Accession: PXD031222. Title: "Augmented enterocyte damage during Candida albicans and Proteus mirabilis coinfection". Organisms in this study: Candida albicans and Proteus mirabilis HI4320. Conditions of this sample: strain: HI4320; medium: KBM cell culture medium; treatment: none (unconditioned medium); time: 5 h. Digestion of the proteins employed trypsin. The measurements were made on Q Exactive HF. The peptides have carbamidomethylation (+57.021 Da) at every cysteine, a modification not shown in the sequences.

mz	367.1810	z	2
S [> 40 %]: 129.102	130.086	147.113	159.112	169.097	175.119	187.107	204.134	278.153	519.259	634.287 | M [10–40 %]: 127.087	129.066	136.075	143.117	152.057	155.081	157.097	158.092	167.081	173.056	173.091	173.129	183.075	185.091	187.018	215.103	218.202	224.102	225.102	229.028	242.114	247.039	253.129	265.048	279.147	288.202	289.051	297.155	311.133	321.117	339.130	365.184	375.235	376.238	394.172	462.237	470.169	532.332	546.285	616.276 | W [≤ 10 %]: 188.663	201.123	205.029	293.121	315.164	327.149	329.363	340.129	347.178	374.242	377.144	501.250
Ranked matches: {"VDGPSMK": "99%"}
Formula: C30H52N8O11S
Mass error: -0.2 ppm
Matched intensity: 44%
Backbone bonds with an ion: 6 of 6
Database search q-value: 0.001
Neutral mass: 732.347 Da
Cleavage: one end was not made by the enzyme
Fragment matches: 519.259 (y5), 129.102 (y1-H2O), 634.287 (y6), 147.113 (y1), 278.153 (y2), 187.107 (a2), 130.086 (y1-NH3), 242.114 (internal GPS), 462.237 (y4), 224.102 (internal GPS-H2O), 215.103 (b2), 616.276 (y6-H2O), 365.184 (y3), 501.250 (y5-H2O), 347.178 (y3-H2O)